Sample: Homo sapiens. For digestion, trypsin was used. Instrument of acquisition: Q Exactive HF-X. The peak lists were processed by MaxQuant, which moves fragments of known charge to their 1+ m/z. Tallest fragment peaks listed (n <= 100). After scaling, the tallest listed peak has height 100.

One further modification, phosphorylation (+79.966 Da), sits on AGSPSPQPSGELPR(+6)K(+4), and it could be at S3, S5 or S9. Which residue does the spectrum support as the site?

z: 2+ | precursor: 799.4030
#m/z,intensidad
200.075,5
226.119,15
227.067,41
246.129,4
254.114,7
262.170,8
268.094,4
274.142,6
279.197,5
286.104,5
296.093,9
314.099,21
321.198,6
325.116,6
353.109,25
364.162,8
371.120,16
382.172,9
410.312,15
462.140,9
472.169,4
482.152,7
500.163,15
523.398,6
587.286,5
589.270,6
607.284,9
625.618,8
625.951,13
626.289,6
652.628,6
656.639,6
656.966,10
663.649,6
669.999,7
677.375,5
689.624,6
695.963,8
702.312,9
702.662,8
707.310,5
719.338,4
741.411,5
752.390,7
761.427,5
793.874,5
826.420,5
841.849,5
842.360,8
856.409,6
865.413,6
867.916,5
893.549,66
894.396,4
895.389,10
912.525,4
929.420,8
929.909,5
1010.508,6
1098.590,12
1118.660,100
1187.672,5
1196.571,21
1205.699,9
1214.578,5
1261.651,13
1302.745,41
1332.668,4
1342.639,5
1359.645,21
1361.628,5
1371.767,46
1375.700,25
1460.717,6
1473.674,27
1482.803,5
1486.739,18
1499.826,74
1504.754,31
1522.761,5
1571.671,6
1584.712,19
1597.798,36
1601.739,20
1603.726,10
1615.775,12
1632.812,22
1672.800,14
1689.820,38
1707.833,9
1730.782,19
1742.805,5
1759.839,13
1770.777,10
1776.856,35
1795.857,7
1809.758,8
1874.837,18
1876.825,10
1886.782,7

The site that agrees with y11 at 1205.699 and y12 at 1302.745 is S3 and not S5. What is seen for y8 at 893.549, y10 at 1118.660 and y12 at 1302.745 fits S3 and does not fit S9. The modified site is S3, giving AGS(ph)PSPQPSGELPR(+6)K(+4).

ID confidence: confident
Fragment annotation: y3 = 410.312 | y4 = 523.398 | y8 = 893.549 | y10 = 1118.660 | y11 = 1205.699 | y12 = 1302.745 | y11-H2O = 1187.672 | y13-H3PO4 = 1371.767 | b5-H3PO4 = 382.172 | b5-H2O = 462.140 | b7-H3PO4 = 607.284 | parent = 1597.798